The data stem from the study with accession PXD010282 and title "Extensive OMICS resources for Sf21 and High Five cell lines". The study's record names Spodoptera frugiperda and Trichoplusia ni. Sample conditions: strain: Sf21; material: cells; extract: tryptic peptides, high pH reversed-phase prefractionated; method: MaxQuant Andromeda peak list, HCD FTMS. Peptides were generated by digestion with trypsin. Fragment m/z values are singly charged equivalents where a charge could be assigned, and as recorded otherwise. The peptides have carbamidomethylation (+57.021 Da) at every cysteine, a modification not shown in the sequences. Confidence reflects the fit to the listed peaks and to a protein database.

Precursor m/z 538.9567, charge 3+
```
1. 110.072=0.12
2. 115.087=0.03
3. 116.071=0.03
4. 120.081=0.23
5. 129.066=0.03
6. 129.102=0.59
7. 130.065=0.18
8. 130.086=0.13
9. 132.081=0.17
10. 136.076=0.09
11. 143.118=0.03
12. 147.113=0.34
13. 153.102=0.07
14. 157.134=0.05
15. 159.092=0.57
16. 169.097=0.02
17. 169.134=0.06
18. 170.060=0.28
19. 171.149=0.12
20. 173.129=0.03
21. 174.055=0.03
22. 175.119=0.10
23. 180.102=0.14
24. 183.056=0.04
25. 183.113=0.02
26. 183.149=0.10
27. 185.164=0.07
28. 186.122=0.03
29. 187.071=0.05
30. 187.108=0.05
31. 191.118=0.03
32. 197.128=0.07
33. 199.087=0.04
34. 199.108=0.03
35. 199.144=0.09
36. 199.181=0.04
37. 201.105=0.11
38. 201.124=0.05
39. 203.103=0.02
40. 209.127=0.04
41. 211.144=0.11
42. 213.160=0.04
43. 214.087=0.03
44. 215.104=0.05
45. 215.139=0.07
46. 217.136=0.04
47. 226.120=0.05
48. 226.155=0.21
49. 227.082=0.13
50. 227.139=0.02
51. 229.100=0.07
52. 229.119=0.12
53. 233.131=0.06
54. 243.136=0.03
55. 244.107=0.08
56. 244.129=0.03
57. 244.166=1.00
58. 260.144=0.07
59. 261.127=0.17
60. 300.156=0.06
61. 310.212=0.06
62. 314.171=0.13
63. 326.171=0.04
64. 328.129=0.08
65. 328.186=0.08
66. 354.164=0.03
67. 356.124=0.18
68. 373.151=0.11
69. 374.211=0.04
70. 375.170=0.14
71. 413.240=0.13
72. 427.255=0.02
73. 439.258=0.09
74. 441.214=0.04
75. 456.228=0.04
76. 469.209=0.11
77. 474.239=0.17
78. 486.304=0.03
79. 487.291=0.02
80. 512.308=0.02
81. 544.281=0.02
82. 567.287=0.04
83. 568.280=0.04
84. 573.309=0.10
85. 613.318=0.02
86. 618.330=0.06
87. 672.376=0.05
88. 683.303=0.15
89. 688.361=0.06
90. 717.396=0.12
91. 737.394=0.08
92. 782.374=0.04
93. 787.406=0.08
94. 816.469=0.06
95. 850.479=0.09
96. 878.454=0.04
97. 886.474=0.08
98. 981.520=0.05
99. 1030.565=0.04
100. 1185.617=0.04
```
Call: WGEIVDVVVMKDPK (firm, 99%)
Modified residues: none
Molecular formula: C74H119N17O21S
Theoretical neutral mass: 1613.8487 Da
Matched intensity: 44%
Backbone bonds with an ion: 10 of 13
Neutral mass: 1613.848 Da
Order taken from the database: W1-G2, I4-V5, D6-V7
Matched peaks: 147.113 [y1], 244.166 [y2], 180.102 [y3++], 487.291 [y4], 618.330 [y5], 717.396 [y6], 816.469 [y7], 1030.565 [y9], 244.107 [b2], 373.151 [b3], 129.102 [y1-H2O], 130.086 [y1-NH3], 226.155 [y2-H2O], 227.139 [y2-NH3], 567.287 [b5-H2O], 300.156 [int(GEI)], 314.171 [int(VDV)], 328.186 [int(IVD)], 375.170 [int(MKD)], 413.240 [int(VDVV)], 427.255 [int(IVDV)], 474.239 [int(VMKD)], 159.092 [imm W]